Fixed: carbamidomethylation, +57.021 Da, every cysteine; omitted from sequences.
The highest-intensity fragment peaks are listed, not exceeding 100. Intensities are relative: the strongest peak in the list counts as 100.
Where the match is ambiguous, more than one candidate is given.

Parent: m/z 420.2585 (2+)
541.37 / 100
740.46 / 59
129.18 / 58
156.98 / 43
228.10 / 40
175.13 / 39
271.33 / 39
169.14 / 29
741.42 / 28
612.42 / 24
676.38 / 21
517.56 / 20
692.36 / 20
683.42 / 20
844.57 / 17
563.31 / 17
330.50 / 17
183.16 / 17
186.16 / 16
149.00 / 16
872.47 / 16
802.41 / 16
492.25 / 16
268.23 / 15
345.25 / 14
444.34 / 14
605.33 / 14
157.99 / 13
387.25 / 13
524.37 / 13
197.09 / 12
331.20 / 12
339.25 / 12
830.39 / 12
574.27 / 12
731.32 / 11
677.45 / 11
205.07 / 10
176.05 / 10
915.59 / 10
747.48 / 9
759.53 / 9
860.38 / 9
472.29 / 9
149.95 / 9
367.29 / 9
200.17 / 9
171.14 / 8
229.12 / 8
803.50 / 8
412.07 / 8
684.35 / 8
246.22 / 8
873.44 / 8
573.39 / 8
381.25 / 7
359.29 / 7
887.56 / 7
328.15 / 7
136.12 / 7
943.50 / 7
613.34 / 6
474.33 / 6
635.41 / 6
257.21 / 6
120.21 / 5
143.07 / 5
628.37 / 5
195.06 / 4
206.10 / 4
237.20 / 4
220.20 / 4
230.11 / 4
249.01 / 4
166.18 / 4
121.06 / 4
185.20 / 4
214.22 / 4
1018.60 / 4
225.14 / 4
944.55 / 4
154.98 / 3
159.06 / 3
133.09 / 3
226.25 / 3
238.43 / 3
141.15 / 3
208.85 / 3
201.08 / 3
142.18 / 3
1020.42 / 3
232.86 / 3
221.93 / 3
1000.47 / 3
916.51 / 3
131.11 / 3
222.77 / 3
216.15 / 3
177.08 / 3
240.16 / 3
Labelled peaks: 129.18 a2; 156.98 b2; 175.13 y1; 200.17 a3; 228.10 b3; 257.21 y2-17; 271.33 y5^2; 328.15 y3-17; 345.25 y3; 444.34 y4; 524.37 y5-17; 541.37 y5; 612.42 y6; 613.34 y6 13C; 683.42 y7; 684.35 y7 13C; 740.46 y8; 741.42 y8 13C
Peptide call: VGAAPVAVR, probability 99%
PTMs: none | Monoisotopic mass: 838.5025 Da | Error: -0.0 ppm | Matched intensity: 43% | Bonds covered: 7 of 8 | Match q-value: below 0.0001 | Order not shown by the fragments: A7-V8

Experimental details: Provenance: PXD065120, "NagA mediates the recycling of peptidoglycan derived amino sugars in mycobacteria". Sampled organism(s): Mycolicibacterium smegmatis. The sample: material: whole cells; medium: Middlebrook 7H9; time: mid-exponential phase (OD600 0.8); genotype: nagA deletion mutant. The sample was digested using trypsin. Spectrometer: Orbitrap Fusion. Fragment m/z values are accurate only to about 0.5.